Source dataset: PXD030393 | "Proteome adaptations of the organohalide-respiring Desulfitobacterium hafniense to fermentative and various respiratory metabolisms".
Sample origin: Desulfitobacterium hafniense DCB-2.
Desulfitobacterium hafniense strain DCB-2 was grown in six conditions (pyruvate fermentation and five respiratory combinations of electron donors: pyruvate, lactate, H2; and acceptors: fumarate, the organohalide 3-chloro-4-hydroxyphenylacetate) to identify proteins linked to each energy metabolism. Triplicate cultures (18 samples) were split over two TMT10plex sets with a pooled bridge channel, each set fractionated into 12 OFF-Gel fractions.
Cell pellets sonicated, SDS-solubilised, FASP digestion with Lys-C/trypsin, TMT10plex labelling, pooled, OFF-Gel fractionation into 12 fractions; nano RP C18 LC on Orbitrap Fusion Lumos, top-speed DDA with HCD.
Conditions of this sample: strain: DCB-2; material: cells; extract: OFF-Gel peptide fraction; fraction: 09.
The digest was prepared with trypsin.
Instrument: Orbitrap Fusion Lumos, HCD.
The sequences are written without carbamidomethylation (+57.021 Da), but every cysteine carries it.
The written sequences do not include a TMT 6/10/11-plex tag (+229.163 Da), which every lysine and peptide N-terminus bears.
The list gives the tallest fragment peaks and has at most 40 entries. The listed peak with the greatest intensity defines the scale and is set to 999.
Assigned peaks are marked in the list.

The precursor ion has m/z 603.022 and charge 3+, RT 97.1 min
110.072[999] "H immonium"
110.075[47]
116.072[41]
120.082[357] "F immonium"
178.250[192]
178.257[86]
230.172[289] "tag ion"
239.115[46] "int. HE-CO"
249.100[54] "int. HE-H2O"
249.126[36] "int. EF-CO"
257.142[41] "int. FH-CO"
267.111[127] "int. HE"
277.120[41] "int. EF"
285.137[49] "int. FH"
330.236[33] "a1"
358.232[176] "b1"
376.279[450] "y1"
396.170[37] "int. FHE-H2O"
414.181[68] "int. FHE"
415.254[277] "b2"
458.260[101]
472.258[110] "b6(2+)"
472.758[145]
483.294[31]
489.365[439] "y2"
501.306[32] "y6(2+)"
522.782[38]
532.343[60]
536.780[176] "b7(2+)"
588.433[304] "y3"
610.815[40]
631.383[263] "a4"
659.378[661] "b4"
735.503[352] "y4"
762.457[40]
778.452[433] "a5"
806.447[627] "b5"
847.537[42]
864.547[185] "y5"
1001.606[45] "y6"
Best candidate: QGPFFHEFVIK
Estimated confidence: very high
Other possibilities: none
PTMs: only the fixed ones | Elemental formula: C83[13C]8H133N17[15N]2O19 | Intensity explained: 89% | Cleavages seen: 9 of 10 | Organism: Desulfitobacterium hafniense | Cleavage: one end was not made by the enzyme